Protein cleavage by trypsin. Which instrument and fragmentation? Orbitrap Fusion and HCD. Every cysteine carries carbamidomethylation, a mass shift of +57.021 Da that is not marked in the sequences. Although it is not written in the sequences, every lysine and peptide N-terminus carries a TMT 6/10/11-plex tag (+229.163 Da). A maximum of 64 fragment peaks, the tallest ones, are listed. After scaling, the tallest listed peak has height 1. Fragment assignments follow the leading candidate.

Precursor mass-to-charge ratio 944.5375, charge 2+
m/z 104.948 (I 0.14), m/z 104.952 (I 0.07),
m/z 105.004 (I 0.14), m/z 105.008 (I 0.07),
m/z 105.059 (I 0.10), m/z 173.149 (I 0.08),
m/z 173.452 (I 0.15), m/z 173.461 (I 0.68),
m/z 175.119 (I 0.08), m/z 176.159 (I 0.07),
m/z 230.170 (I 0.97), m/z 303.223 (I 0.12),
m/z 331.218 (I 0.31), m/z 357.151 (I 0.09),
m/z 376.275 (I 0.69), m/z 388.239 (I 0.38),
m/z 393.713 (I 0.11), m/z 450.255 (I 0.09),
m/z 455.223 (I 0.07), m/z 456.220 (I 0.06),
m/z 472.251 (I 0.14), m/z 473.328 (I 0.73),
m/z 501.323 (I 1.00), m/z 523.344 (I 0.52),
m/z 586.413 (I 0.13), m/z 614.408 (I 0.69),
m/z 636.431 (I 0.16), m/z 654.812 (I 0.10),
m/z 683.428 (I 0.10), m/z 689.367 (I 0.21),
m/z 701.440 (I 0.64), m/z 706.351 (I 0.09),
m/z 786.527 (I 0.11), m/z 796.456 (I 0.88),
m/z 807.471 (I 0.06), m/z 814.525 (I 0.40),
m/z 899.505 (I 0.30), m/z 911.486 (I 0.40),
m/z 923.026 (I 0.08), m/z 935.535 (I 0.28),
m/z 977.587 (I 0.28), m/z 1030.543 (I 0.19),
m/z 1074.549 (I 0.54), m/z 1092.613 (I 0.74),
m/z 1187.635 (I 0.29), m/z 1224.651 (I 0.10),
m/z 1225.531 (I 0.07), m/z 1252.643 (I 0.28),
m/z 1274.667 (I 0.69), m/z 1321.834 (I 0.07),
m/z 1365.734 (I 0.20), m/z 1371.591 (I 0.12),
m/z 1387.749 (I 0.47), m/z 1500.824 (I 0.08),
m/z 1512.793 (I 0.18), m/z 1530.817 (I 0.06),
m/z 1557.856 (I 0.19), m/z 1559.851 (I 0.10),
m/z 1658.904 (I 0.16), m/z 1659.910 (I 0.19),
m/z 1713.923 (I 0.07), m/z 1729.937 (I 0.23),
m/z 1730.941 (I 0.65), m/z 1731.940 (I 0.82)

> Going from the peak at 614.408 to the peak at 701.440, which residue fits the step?
Spacing 87.032 -> serine (S), residue mass 87.032.

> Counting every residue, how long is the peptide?
Number of residues: 12.

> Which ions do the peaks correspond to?
376.275 y1 +K, 523.344 y2 +F, 636.431 y3 +I, 796.456 y4 +C, 911.486 y5 +D, 1074.549 y6 +Y, 1187.635 y7 +L, 1274.667 y8 +S, 1387.749 y9 +I, 1500.824 y10 +I, 1557.856 y11 +G, 331.218 b1 +T, 388.239 b2 +G, 501.323 b3 +I, 614.408 b4 +I, 701.440 b5 +S, 814.525 b6 +L, 977.587 b7 +Y, 1092.613 b8 +D, 1252.643 b9 +C, 1365.734 b10 +I, 1512.793 b11 +F, 683.428 b5-H2O, 303.223 a1, 473.328 a3, 586.413 a4, 786.527 a6, 1224.651 a9, 935.535 prec-H2O²⁺, 230.170 tag ion

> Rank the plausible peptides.
TGIISLYDCIFK (0.99)

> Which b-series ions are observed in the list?
b1, b2, b3, b4, b5, b6, b7, b8, b9, b10 and b11.